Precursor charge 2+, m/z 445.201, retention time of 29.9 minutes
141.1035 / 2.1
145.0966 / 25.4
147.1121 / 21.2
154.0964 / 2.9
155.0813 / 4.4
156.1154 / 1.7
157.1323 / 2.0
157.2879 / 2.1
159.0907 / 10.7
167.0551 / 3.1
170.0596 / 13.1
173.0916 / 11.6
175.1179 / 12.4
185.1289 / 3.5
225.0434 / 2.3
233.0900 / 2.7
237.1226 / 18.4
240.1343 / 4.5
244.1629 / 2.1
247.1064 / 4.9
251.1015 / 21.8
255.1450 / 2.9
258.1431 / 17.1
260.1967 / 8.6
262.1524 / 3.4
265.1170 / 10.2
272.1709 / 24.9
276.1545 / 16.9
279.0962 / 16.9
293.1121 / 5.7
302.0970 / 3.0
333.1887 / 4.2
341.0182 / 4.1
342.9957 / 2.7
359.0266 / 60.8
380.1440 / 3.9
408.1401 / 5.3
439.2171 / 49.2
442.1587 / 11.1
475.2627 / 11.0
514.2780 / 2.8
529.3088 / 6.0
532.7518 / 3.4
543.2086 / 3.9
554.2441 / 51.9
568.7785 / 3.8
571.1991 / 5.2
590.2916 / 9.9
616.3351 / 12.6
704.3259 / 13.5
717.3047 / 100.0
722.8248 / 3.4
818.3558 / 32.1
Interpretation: ATYDYEK 0.99
Chemical formula: C40H56N8O15 | Bonds covered: 6 of 6 | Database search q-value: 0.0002 | Precursor neutral mass: 888.387 Da
Identified fragments: 717.3047 y5, 554.2441 y4, 439.2171 y3, 818.3558 y6, 145.0966 a2, 251.1015 YD-CO internal, 147.1121 y1, 237.1226 TY-CO internal, 258.1431 y2-H2O, 276.1545 y2, 279.0962 YD internal, 173.0916 b2, 442.1587 YDY internal, 265.1170 TY internal, 293.1121 YE internal, 408.1401 DYE internal, 571.1991 YDYE internal, 247.1064 TY-H2O internal, 155.0813 b2-H2O, 543.2086 TYDY internal, 380.1440 TYD internal

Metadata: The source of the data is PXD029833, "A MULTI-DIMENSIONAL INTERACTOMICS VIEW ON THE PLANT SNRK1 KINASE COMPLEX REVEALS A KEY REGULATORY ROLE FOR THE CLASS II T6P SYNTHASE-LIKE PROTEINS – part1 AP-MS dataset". The sample was sourced from Arabidopsis thaliana. enzyme=trypsin.